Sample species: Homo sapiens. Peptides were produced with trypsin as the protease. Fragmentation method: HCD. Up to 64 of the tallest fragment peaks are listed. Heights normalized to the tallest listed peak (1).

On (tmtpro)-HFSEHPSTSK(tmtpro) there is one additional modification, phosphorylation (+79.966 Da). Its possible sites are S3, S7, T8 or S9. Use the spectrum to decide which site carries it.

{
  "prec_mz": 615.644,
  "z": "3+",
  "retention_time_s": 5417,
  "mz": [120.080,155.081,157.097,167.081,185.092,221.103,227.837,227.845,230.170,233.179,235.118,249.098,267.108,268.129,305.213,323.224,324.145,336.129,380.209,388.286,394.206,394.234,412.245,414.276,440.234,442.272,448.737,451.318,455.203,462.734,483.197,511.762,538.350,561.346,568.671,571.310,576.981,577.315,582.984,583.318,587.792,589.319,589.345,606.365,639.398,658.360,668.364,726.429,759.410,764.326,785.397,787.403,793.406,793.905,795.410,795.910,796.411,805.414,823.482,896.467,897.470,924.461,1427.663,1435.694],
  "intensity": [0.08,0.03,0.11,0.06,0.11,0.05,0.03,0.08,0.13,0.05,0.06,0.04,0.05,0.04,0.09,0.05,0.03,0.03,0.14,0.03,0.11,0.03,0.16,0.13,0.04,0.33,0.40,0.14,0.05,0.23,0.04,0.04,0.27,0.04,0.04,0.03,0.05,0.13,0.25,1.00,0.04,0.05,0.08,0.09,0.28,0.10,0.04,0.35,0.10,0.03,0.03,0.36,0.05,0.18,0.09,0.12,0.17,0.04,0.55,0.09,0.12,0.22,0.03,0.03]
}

Compatible with y5 2+ at 412.245, y4 at 726.429 and y5 at 823.482: S3. Not compatible: S7. Localization to S3 is in line with y3 at 639.398, y4 at 726.429 and y5 at 823.482; localization to T8 is not. The modification must be on S3, not on S9, to fit y3 at 639.398, y4 at 726.429 and y5 at 823.482. The site is S3, that is, (tmtpro)-HFS(ph)EHPSTSK(tmtpro).

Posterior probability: 0.99
What each peak is: {"120.080": "Imm-F", "157.097": "int(PS-CO)", "167.081": "int(PS-H2O)", "185.092": "int(PS)", "235.118": "int(HP)", "249.098": "int(EH-H2O)", "267.108": "int(EH)", "305.213": "tag ion", "394.206": "b4-H3PO4 2+", "412.245": "y5 2+", "414.276": "a1", "442.272": "b1", "451.318": "y1", "462.734": "b5-H3PO4 2+", "538.350": "y2", "561.346": "a2", "582.984": "precursor-H3PO4 3+", "589.345": "b2", "639.398": "y3", "658.360": "b3-H3PO4", "726.429": "y4", "787.403": "b4-H3PO4", "823.482": "y5", "924.461": "b5-H3PO4"}